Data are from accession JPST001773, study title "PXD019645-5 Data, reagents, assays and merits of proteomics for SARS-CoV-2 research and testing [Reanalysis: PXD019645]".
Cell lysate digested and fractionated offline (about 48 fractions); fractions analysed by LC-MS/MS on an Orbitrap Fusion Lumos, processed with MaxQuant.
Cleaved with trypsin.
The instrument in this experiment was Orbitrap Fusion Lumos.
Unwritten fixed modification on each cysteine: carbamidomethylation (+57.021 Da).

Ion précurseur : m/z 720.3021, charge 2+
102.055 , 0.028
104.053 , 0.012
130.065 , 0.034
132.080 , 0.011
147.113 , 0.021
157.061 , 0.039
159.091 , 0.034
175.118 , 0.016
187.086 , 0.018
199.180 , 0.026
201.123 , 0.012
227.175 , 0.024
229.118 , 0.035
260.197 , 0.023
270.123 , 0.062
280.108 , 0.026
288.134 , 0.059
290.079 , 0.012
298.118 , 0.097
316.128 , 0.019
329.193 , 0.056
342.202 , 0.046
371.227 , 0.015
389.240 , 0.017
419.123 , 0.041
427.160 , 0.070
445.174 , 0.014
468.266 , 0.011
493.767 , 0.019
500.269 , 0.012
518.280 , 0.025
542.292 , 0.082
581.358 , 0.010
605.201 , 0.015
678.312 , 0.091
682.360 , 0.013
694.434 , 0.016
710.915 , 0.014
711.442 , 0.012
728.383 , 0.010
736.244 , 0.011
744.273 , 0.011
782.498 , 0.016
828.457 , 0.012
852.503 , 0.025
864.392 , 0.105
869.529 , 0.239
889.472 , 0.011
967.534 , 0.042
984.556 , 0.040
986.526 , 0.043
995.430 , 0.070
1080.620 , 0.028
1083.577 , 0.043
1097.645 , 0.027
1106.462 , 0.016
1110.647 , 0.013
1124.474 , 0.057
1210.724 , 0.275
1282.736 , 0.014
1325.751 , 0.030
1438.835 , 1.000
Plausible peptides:
- EWEMWCEELK (prob. 0.99)
PTMs: only the fixed ones
Cleavages seen: 8 of 9
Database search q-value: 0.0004
Observed mass: 1438.590 Da
Residues whose order the peaks leave open: E1-W2
Marked peaks:
102.055 , 0.028 [a1]
104.053 , 0.012 [Imm-M]
130.065 , 0.034 [unassigned]
132.080 , 0.011 [unassigned]
147.113 , 0.021 [y1]
157.061 , 0.039 [unassigned]
159.091 , 0.034 [Imm-W]
175.118 , 0.016 [unassigned]
187.086 , 0.018 [unassigned]
199.180 , 0.026 [unassigned]
201.123 , 0.012 [unassigned]
227.175 , 0.024 [unassigned]
229.118 , 0.035 [unassigned]
260.197 , 0.023 [y2]
270.123 , 0.062 [unassigned]
280.108 , 0.026 [unassigned]
288.134 , 0.059 [a2]
290.079 , 0.012 [unassigned]
298.118 , 0.097 [b2-H2O]
316.128 , 0.019 [b2]
329.193 , 0.056 [unassigned]
342.202 , 0.046 [unassigned]
371.227 , 0.015 [y3-H2O]
389.240 , 0.017 [y3]
419.123 , 0.041 [CEE internal]
427.160 , 0.070 [b3-H2O]
445.174 , 0.014 [b3]
468.266 , 0.011 [unassigned]
493.767 , 0.019 [unassigned]
500.269 , 0.012 [y4-H2O]
518.280 , 0.025 [y4]
542.292 , 0.082 [unassigned]
581.358 , 0.010 [unassigned]
605.201 , 0.015 [WCEE internal]
678.312 , 0.091 [y5]
682.360 , 0.013 [unassigned]
694.434 , 0.016 [unassigned]
710.915 , 0.014 [unassigned]
711.442 , 0.012 [unassigned]
728.383 , 0.010 [unassigned]
736.244 , 0.011 [unassigned]
744.273 , 0.011 [unassigned]
782.498 , 0.016 [unassigned]
828.457 , 0.012 [unassigned]
852.503 , 0.025 [unassigned]
864.392 , 0.105 [y6]
869.529 , 0.239 [unassigned]
889.472 , 0.011 [unassigned]
967.534 , 0.042 [unassigned]
984.556 , 0.040 [unassigned]
986.526 , 0.043 [unassigned]
995.430 , 0.070 [y7]
1080.620 , 0.028 [unassigned]
1083.577 , 0.043 [unassigned]
1097.645 , 0.027 [unassigned]
1106.462 , 0.016 [y8-H2O]
1110.647 , 0.013 [unassigned]
1124.474 , 0.057 [y8]
1210.724 , 0.275 [unassigned]
1282.736 , 0.014 [unassigned]
1325.751 , 0.030 [unassigned]
1438.835 , 1.000 [unassigned]